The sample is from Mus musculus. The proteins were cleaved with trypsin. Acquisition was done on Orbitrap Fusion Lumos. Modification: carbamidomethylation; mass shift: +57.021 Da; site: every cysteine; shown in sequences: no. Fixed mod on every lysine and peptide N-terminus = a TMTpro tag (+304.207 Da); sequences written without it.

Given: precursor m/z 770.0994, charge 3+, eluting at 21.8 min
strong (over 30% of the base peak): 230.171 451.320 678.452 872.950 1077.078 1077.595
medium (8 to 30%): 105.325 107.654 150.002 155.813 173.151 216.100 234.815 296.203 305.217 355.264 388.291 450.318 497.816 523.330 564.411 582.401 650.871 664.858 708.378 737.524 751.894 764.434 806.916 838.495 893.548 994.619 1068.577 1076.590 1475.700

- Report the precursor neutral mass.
  Neutral mass: 2307.276 Da; formula: (m/z − 1.00728) × 3.

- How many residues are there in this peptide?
  Number of residues: 12.

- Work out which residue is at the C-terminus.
  The residue is lysine (K).

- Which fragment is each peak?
  451.320,y1+
564.411,y2+
678.452,y3+
893.548,y5+
737.524,b1+
994.619,b3+
497.816,b3++
664.858,b6++
708.378,b7++
751.894,b8++
872.950,b10++
806.916,b9-H2O++
764.434,precursor-NH3+++
216.100,internal SQ
305.217,intact tag

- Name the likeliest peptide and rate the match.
  KQESSCSSQNIK - almost certain, 99%

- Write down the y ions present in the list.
  y1, y2, y3 and y5.

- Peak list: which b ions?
  b1, b3, b6, b7, b8 and b10.